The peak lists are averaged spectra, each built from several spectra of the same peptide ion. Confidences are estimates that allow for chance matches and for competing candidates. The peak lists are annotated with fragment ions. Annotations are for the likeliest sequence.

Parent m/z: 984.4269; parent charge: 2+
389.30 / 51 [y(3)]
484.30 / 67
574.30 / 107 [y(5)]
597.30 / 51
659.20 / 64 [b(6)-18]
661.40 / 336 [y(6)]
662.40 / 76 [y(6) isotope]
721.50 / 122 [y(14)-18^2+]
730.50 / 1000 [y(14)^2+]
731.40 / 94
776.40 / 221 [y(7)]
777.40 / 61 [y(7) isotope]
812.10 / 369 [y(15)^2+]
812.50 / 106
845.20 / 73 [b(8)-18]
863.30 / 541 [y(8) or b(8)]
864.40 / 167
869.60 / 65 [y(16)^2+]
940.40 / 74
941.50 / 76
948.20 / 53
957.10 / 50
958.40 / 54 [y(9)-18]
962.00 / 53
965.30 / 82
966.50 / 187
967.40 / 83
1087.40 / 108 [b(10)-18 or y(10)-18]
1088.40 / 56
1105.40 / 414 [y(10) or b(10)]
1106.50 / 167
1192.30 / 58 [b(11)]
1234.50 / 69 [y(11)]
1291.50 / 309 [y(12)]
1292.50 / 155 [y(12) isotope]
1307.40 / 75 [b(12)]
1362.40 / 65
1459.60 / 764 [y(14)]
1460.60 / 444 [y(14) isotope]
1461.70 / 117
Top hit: ETDYPAGEELSDSGQVDR
Estimated confidence: very high
Elemental formula: C80H122N22O36
Explained intensity: 78%
Bond coverage: 9 of 17

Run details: Species: Rattus norvegicus. Spectra were acquired by CID fragmentation. Fragment masses are of low resolution, good to about 0.5 m/z.